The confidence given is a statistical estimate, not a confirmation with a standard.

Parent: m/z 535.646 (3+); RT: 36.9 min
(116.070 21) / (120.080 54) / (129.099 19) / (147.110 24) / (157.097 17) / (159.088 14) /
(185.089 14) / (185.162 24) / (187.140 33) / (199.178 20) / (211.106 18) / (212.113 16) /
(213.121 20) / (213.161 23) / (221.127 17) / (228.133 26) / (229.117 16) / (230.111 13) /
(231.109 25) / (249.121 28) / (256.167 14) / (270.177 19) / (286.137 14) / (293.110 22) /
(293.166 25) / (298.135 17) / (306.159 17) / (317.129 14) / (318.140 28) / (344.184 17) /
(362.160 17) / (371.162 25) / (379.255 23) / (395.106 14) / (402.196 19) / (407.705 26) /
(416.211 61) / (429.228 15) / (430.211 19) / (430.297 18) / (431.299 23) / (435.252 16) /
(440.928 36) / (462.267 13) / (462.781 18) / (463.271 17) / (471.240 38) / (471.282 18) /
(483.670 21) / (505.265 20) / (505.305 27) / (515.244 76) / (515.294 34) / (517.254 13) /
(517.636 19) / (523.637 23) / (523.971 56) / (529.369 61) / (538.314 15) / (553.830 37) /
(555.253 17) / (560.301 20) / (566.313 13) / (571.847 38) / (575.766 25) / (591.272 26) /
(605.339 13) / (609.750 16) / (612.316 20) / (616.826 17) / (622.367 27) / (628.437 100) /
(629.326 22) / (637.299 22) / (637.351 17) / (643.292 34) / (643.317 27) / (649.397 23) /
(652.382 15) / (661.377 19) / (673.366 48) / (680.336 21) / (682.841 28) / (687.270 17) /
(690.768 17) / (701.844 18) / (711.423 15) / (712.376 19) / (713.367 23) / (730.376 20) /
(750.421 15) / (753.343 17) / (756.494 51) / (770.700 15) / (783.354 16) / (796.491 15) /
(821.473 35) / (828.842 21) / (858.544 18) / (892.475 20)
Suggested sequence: FTITPSTTQVVGILK 99%
Modifications: none
Molecular formula: C74H125N17O22
Share of listed intensity explained: 25%
Organism: Homo sapiens
Precursor neutral mass: 1603.916 Da
Stretches of unproven order: F1-T2, S6-T8, G12-K15
Ions assigned:
* 430.297 = y4
* 529.369 = y5 +V
* 628.437 = y6 +V
* 756.494 = y7 +Q
* 571.847 = y11++
* 622.367 = y12++ +T
* 249.121 = b2 +FT
* 560.301 = b5 +ITP
* 471.282 = y9-NH3++
* 231.109 = b2-H2O
* 629.326 = b6-H2O
* 730.376 = b7-H2O
* 221.127 = a2
* 286.137 = internal TPS
* 515.244 = internal PSTTQ
* 120.080 = imm(F)

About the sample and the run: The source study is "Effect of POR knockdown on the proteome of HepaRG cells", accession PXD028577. Source species: Homo sapiens. Sample details: strain: HepaRG; material: differentiated HepaRG cells; genotype: vector control. Peptides were generated by digestion with trypsin. MS instrument: 6550 iFunnel Q-TOF LC/MS.